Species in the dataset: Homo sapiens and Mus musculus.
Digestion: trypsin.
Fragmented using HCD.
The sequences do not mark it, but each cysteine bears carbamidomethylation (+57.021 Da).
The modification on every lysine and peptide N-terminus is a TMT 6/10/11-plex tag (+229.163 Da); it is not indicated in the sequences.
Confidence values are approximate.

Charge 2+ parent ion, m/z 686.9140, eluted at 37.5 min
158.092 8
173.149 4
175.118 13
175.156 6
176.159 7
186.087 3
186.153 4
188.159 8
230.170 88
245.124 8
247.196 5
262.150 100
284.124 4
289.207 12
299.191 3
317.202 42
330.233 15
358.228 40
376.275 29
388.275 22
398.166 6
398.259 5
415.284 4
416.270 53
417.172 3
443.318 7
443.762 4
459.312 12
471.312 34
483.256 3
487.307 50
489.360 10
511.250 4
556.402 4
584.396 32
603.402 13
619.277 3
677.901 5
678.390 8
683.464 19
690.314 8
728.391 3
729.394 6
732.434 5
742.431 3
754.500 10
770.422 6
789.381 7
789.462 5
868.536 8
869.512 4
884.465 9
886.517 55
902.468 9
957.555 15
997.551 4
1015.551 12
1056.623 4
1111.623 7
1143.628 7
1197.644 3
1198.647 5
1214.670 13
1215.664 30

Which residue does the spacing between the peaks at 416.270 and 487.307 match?
Between the peaks lies a gap of 71.037, matching alanine (A), for which the residue mass is 71.037.

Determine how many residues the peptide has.
Its length is 9 residues.

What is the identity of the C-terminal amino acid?
Lysine, i.e. K.

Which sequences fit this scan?
SVAPGENLK
Assignment confidence: secure, 99%

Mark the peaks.
m/z 230.17: tag ion
m/z 284.12: int PGE
m/z 289.21: a1
m/z 317.20: b1
m/z 376.28: y1
m/z 388.28: a2
m/z 398.17: int PGEN
m/z 398.26: b2-H2O
m/z 416.27: b2
m/z 443.76: y6++
m/z 459.31: a3
m/z 487.31: b3
m/z 489.36: y2
m/z 511.25: int PGENL
m/z 603.40: y3
m/z 677.90: prec-H2O++
m/z 742.43: a6
m/z 770.42: b6
m/z 789.46: y5
m/z 884.47: b7
m/z 886.52: y6
m/z 957.56: y7
m/z 997.55: b8
m/z 1056.62: y8